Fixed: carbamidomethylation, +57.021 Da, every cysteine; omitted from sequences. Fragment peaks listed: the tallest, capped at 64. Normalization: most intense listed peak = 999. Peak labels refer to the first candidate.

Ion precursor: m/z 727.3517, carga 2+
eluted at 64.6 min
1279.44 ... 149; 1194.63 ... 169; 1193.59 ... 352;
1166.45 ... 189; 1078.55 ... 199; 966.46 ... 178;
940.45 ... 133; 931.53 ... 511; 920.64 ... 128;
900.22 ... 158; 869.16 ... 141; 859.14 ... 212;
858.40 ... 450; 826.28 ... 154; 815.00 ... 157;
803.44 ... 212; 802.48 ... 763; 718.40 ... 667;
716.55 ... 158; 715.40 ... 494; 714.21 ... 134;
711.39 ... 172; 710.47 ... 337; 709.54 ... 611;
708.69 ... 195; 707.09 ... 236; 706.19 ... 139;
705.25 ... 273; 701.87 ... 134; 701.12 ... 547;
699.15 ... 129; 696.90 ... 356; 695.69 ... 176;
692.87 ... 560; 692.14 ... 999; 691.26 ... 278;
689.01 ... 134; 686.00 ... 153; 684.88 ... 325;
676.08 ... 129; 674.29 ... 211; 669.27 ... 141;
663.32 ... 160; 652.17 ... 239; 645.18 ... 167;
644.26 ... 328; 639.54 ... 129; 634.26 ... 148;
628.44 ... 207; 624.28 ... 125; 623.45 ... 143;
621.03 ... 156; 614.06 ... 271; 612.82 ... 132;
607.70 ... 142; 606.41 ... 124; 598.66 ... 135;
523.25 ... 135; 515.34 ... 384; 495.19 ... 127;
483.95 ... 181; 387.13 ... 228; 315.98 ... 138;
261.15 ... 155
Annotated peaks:
387.13: y3
515.34: y4
628.44: y5
715.40: y6
802.48: y7
931.53: y8
1078.55: y9
1193.59: y10
261.15: b2
523.25: b4
652.17: b5
826.28: b7
1166.45: b10
1279.44: b11
634.26: b5-H2O
495.19: a4
718.40: parent-H2O²⁺
716.55: y6 13C
803.44: y7 13C
1194.63: y10 13C
Suggested sequence: MEDFESSLQVLR 99%
Modifications: none | Cleavages seen: 10 of 11 | Measured neutral mass: 1452.689 Da

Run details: The peptides result from digestion with trypsin. Fragmented by CID. Fragment tolerance: 0.5 m/z.